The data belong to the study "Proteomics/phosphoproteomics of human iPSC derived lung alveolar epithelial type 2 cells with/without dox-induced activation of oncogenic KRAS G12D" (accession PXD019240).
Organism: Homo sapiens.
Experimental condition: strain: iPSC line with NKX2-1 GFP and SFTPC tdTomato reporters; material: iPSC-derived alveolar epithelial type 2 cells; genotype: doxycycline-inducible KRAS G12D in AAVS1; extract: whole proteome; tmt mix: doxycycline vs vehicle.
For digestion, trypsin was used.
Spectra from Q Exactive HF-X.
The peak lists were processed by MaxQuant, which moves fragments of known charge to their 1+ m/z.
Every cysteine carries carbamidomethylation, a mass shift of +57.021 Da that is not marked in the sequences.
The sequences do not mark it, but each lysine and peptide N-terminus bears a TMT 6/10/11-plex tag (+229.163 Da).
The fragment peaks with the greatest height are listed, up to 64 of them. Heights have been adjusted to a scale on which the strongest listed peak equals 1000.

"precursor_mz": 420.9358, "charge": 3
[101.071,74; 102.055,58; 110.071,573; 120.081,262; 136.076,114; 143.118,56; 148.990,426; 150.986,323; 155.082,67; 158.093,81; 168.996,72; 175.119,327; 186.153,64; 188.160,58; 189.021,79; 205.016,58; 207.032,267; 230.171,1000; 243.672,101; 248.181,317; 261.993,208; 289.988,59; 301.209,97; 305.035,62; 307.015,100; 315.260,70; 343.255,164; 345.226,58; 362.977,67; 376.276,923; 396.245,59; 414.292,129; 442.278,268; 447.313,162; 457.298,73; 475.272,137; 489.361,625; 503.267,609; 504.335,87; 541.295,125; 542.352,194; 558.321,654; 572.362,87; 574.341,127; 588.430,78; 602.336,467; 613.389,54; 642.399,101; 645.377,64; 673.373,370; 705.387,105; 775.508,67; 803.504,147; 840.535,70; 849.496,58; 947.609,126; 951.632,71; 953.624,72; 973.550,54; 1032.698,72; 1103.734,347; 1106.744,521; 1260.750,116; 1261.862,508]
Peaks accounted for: 376.28 -> y1, 489.36 -> y2, 588.43 -> y3, 503.27 -> b3, 602.34 -> b4, 673.37 -> b5, 475.27 -> a3, 574.34 -> a4, 645.38 -> a5, 102.06 -> E immonium, 230.17 -> tag ion
Top hit: SGEVAVLK
Confidence: very likely, 95%
Chemical formula: C51[13C]8H103N11[15N]2O16
Mass error: +0.1 ppm
Matched intensity: 34%
Bond coverage: 5 of 7
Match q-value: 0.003
From protein: ADP-ribose glycohydrolase OARD1 (OARD1, Q9Y530)
Taxon: Homo sapiens